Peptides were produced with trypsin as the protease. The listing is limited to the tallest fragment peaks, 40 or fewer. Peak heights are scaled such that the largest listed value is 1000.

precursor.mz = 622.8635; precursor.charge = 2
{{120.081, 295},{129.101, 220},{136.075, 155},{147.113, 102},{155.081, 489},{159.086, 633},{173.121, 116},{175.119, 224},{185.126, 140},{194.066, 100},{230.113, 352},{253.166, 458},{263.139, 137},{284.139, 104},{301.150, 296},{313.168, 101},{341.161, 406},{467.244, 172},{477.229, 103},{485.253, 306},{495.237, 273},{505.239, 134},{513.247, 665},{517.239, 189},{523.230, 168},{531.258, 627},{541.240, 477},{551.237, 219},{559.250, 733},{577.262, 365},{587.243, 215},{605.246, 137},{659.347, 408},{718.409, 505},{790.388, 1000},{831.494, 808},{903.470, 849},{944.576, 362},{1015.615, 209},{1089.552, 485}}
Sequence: TGAAILTELLSR
Estimated confidence: 90%
Modified residues: none | Molecular formula: C54H97N15O18 | Theoretical neutral mass: 1243.7136 Da | Mass error: -0.9 ppm | Backbone bonds with an ion: 5 of 11 | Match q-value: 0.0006 | Neutral mass: 1243.712 Da | Peptide ends: one end was not made by the enzyme
Interpreted peaks: {"y1": 175.119, "y6": 718.409, "y7": 831.494, "y8": 944.576, "y9": 1015.615, "b3": 230.113, "b4": 301.150}